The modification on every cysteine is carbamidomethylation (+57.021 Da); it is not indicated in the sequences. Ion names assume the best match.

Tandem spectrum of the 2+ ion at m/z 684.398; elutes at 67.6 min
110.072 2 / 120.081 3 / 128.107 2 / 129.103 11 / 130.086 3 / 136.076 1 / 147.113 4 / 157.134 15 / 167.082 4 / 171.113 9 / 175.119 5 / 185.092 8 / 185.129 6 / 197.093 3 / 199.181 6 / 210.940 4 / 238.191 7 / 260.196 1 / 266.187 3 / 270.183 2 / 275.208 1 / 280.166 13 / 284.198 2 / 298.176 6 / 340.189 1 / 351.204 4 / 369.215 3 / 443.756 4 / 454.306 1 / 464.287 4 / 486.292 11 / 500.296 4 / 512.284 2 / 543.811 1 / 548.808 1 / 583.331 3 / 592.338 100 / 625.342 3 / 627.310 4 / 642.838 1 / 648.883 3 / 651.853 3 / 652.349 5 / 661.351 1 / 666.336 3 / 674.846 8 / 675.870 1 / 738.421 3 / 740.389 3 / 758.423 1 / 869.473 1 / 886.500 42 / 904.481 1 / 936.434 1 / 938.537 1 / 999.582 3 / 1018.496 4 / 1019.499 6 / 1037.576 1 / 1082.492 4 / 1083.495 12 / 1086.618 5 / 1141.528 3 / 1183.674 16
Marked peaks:
mz,ion
592.338,y11^2
886.500,y8
1183.674,y11
157.134,a2
280.166,int LPS-H2O
129.103,y1-H2O
185.092,int PS
185.129,b2
298.176,int LPS
1086.618,y10
167.082,int PS-H2O
464.287,b5-H2O
147.113,y1
443.756,y8^2
500.296,y9^2
351.204,b4-H2O
369.215,b4
583.331,y11-H2O^2
999.582,y9
130.086,y1-NH3
648.883,y12^2
661.351,y6
869.473,y8-NH3
543.811,y10^2
Leading candidate: ALPSIPKLANSEK
Est. probability: 0.99
Mods: none
Theoretical neutral mass: 1366.7820 Da
Bond coverage: 7 of 12
From protein: Focal adhesion kinase 1 (PTK2, Q05397)
Protein positions: 369-381
Protein's organism: Homo sapiens
Residues the ladder does not order: P6-K7, L8-E12

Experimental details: Species of origin: Homo sapiens. Recorded for this sample: material: cultured breast cancer cells. The digestion used trypsin. The fragmentation method was HCD.